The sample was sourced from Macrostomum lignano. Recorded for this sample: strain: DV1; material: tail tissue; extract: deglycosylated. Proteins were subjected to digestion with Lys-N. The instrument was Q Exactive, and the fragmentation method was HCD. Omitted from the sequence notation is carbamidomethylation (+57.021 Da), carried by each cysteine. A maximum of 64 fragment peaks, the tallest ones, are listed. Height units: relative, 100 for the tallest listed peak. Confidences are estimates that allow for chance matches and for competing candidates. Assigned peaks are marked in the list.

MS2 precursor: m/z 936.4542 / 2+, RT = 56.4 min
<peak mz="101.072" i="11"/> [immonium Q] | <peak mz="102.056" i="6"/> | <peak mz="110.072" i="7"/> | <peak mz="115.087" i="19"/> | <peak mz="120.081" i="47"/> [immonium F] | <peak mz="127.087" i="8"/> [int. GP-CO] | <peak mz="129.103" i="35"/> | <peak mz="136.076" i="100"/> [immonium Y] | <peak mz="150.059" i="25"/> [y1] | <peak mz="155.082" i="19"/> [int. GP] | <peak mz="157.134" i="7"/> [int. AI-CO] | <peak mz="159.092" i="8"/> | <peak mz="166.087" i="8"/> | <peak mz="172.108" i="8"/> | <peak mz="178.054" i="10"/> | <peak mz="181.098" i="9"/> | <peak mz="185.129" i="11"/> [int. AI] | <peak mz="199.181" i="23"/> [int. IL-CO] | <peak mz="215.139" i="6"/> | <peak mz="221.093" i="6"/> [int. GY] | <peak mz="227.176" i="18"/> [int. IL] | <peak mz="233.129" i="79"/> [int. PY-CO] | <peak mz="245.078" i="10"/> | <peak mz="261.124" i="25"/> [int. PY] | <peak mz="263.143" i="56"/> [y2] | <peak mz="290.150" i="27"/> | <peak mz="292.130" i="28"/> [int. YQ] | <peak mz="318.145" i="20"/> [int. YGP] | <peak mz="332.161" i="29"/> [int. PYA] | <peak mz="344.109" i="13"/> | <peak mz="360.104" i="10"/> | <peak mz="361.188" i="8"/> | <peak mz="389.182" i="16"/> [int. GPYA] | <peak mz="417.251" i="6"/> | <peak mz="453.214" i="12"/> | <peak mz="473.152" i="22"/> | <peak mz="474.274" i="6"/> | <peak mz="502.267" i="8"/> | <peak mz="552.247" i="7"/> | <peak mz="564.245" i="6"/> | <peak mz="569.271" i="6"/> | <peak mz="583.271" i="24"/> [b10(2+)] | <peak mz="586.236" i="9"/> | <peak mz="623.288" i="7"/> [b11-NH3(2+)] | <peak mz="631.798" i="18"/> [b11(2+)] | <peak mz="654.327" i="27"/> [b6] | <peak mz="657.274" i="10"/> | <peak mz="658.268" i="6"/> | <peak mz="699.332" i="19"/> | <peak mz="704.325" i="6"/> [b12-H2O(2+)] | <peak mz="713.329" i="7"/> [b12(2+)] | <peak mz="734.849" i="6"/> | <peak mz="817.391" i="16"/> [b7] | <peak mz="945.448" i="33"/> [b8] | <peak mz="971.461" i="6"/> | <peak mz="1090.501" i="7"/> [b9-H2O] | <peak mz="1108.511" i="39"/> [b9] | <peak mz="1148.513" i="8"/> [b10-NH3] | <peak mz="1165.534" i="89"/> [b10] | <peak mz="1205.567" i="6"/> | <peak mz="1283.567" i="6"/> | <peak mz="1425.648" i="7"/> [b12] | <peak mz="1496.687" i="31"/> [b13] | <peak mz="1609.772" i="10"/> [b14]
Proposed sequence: KGTFGYYQYGPYAILM [0.99]
Modifications: none
Molecular formula: C91H126N18O23S
Mass error: -1.4 ppm
Intensity explained: 72%
Backbone bonds with an ion: 10 of 15
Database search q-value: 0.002
Order not shown by the fragments: K1-Y6